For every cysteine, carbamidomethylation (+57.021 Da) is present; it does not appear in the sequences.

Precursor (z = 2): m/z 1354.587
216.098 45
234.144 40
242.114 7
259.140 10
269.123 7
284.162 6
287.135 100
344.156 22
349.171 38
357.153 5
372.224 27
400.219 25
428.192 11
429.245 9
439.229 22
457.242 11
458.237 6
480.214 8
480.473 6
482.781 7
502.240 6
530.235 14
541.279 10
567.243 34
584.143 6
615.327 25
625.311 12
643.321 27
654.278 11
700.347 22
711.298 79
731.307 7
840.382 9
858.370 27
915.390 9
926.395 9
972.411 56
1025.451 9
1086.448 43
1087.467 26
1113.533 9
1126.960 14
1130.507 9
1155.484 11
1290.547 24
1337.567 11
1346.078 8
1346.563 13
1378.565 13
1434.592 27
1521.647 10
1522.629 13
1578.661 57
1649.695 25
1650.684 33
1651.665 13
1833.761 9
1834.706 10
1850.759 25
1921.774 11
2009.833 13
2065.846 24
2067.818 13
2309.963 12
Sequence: SGAAIGWGSASNAGSGSGFNGGFGSSMDSK (0.99)
Monoisotopic mass: 2707.1569 Da
Share of listed intensity explained: 77%
Cleavages seen: 23 of 29
Protein match: TAR DNA-binding protein 43 (TARDBP, Q13148)
Protein positions: 379-408
Protein's organism: Homo sapiens
Residues whose order the peaks leave open: S1-A3, S11-N12, G16-S17, G18-F19, S29-K30
Interpreted peaks:
ion	m/z
b_4	287.135
y_7	711.298
y_17	1578.661
y_10	972.411
b_3	216.098
y_11	1086.448
y_2	234.144
y_3	349.171
y_5	567.243
y_18 iso1	1650.684
y_8	858.370
b_7	643.321
y_15	1434.592
a_5	372.224
b_5	400.219
a_7	615.327
y_20	1850.759
y_18	1649.695
y_13	1290.547
y_23	2065.846
internal ASNA	344.156
b_6-H2O	439.229
b_8	700.347
b_7-H2O	625.311
y_21	1921.774
y_6	654.278
b_6	457.242
y_16	1521.647
a_4	259.140
b_22-NH3	1833.761
a_6	429.245
y_9	915.390
b_13	1130.507
prec-NH3²⁺	1346.078
y_4	480.214
b_4-H2O	269.123

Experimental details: Sample: Homo sapiens. Precursors were fragmented using HCD.